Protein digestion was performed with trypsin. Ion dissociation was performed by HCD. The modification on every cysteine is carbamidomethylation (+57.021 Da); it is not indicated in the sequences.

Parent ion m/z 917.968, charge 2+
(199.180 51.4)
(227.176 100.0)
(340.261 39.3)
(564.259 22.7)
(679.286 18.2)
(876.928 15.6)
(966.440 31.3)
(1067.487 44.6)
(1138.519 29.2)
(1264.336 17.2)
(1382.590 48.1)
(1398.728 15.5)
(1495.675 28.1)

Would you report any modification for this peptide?
None to report.

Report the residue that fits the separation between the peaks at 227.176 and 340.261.
Gap 113.085: leucine or isoleucine (L/I), residue mass 113.084.

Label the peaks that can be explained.
- y5, 564.259
- y6, 679.286
- y9, 966.440
- y10, 1067.487
- y11, 1138.519
- y13, 1382.590
- y14, 1495.675
- b2, 227.176
- b3, 340.261
- a2, 199.180

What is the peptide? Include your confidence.
ILLLDEATSSLDSNSEK
Chance of being right: 0.99
Other contenders: none in contention